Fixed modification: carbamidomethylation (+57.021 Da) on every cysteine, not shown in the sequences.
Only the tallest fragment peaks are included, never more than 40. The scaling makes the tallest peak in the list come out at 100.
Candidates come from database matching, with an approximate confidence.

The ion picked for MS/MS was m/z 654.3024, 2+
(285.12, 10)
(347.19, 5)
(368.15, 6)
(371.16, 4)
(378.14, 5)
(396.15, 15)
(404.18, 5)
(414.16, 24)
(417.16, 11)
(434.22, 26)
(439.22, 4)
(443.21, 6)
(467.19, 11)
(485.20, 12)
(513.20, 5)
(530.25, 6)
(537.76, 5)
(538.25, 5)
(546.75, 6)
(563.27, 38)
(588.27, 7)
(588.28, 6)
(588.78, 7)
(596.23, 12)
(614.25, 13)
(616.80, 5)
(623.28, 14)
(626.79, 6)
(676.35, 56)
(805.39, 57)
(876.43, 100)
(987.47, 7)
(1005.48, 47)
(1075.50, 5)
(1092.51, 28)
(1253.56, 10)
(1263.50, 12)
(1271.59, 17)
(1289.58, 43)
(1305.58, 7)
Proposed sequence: GGTSEAEIESAEK (99%)
Modified residues: none | Molecular formula: C52H86N14O25 | Calculated monoisotopic mass: 1306.5889 Da | Matched intensity: 66% | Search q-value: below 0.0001 | Residues the ladder does not order: G1-T3, A11-K13
Interpreted peaks: y3 347.19 | y4 434.22 | y5 563.27 | y6 676.35 | y7 805.39 | y8 876.43 | y9 1005.48 | y10 1092.51 | y10(2+) 546.75 | y9-H2O 987.47 | b4-H2O 285.12 | b5-H2O 414.16 | b6-H2O 485.20 | b7-H2O 614.25 | internal-SEAE 417.16

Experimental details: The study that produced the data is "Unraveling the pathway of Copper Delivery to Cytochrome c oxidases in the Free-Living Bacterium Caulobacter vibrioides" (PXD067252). The sample was prepared from Caulobacter vibrioides NA1000. Experimental condition: strain: NA1000; material: whole cells. The digestion used trypsin. The instrument in this experiment was timsTOF Pro.